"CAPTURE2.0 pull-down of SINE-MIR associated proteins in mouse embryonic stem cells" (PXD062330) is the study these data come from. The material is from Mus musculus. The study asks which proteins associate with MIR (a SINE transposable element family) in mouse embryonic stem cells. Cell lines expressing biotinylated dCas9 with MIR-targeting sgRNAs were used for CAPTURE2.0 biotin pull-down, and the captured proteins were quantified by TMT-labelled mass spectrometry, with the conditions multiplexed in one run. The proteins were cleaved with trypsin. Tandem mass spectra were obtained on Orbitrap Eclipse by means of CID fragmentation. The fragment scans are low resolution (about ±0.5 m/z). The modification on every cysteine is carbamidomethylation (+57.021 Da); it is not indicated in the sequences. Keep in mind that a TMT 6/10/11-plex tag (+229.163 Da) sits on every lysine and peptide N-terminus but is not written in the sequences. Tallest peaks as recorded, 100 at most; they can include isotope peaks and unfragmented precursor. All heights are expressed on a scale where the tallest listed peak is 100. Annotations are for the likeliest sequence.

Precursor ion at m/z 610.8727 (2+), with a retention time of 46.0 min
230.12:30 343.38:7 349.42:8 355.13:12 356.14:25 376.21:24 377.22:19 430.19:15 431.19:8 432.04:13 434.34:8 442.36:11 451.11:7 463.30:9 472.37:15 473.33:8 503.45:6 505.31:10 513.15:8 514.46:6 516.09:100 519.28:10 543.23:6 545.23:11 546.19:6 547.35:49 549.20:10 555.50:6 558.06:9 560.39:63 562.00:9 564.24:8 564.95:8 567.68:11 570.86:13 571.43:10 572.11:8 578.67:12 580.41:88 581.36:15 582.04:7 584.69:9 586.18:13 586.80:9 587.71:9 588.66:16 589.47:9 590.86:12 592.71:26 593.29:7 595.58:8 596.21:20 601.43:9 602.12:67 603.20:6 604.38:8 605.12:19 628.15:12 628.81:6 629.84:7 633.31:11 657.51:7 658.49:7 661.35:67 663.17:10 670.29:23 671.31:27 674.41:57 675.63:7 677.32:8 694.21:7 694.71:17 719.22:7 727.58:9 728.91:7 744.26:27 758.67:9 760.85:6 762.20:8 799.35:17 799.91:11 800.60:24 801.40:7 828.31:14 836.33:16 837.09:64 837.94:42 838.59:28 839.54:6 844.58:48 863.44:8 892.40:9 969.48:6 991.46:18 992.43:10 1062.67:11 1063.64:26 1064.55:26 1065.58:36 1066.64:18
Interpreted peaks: 661.35 = b_4, 602.12 = precursor-H2O 2+, 560.39 = y_3, 674.41 = y_4, 547.35 = b_3, 844.58 = y_6, 376.21 = y_1, 377.22 = b_1, 519.28 = a_3, 463.30 = y_2, 434.34 = b_2
Suggested sequence: FGLNPSK, near certain
Modified residues: only the fixed ones | Molecular formula: C51[13C]8H95N11[15N]2O14 | Error: -1.8 ppm | Explained intensity: 24% | Bond coverage: 6 of 6 | Source protein: DNA replication licensing factor MCM5 (Mcm5, P49718) | Species: Mus musculus | Neutral mass: 1219.731 Da